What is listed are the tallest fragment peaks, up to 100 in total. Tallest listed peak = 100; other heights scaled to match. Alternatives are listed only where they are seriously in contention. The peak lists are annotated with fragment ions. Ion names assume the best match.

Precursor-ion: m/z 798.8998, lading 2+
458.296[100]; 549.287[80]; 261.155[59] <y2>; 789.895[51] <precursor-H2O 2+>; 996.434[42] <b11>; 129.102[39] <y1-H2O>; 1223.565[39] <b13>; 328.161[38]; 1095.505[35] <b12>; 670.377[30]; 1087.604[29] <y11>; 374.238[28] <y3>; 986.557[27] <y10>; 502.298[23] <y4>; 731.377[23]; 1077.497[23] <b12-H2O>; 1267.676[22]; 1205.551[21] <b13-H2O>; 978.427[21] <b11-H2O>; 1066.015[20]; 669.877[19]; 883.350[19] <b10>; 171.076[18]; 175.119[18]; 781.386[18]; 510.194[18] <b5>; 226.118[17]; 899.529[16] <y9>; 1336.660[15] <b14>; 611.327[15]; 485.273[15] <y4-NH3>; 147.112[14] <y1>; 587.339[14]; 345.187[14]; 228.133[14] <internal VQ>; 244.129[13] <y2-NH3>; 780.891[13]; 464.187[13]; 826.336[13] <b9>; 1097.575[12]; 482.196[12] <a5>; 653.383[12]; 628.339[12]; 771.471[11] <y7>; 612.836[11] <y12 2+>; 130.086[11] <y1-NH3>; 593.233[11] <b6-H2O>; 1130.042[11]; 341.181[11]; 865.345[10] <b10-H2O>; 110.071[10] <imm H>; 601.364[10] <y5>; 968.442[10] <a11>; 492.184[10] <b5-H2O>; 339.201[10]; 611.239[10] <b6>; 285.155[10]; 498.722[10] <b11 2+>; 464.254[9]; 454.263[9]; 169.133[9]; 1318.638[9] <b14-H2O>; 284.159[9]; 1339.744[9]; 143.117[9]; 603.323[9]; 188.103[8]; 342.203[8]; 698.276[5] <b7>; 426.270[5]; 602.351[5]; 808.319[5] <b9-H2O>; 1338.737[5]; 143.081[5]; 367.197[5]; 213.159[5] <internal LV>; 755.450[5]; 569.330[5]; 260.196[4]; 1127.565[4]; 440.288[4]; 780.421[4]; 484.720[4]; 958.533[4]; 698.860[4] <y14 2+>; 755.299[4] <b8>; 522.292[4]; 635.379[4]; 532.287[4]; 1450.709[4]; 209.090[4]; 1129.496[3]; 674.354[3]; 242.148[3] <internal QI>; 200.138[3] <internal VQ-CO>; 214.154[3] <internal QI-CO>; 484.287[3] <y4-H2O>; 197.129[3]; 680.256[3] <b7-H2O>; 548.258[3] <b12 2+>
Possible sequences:
1) EAGN(deam)HTSGAGLVQINK (prob. 99%)
Formula: C66H109N21O25 | Share of listed intensity explained: 51% | Bonds covered: 13 of 15 | Protein: Cation-dependent mannose-6-phosphate receptor (M6PR, P20645) | Position in protein: 80-95 | Order not fixed by the main ion series: E1-A2, G3-N4

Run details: The biological material was derived from Homo sapiens. Experimental condition: material: lung tissue; clinical group: adjacent non-malignant lung tissue; method: nanoLC-MS/MS, Q Exactive Plus, data-dependent, label-free. Enzyme: trypsin. For these spectra the fragmentation method was HCD.